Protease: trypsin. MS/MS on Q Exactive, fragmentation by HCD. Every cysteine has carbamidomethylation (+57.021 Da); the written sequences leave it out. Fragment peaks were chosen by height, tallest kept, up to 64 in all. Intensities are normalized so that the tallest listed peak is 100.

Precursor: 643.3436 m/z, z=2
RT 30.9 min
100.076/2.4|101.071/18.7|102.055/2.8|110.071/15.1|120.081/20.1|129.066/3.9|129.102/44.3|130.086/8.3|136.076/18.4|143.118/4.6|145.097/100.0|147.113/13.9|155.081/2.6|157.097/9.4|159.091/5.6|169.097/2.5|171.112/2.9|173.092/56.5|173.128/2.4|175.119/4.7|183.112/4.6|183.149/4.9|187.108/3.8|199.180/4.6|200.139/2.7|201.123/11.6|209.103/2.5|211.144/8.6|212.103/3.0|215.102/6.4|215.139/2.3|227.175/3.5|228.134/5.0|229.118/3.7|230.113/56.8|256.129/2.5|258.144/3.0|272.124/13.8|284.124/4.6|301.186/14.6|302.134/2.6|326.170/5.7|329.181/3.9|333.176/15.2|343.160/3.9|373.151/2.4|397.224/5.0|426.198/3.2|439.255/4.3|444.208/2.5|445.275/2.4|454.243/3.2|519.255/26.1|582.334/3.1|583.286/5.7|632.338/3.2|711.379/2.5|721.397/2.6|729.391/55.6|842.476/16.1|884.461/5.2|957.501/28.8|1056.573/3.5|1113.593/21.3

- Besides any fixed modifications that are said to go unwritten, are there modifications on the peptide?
  None to report.

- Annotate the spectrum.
  147.113 -> y1 +K; 333.176 -> y3 +GE; 519.255 -> y4 +W; 632.338 -> y5 +L; 729.391 -> y6 +P; 842.476 -> y7 +L; 957.501 -> y8 +D; 1056.573 -> y9 +V; 1113.593 -> y10 +G; 173.092 -> b2 +TA; 230.113 -> b3 +G; 329.181 -> b4 +V; 444.208 -> b5 +D; 129.102 -> y1-H2O; 130.086 -> y1-NH3; 258.144 -> y2-H2O; 711.379 -> y6-H2O; 155.081 -> b2-H2O; 212.103 -> b3-H2O; 426.198 -> b5-H2O; 145.097 -> a2; 301.186 -> a4; 101.071 -> AG-CO internal; 129.066 -> AG internal; 157.097 -> GV internal; 183.149 -> LP-CO internal; 187.108 -> VD-CO internal; 201.123 -> DL-CO internal; 211.144 -> LP internal; 215.102 -> VD internal; 228.134 -> AGV internal; 229.118 -> DL internal; 272.124 -> GVD internal; 326.170 -> DLP internal; 343.160 -> AGVD internal; 373.151 -> WGE internal; 397.224 -> PLW internal; 439.255 -> DLPL internal; 454.243 -> PLWG internal; 583.286 -> PLWGE internal; 102.055 -> immonium E; 159.091 -> immonium W

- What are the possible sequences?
  * TAGVDLPLWGEK | 0.99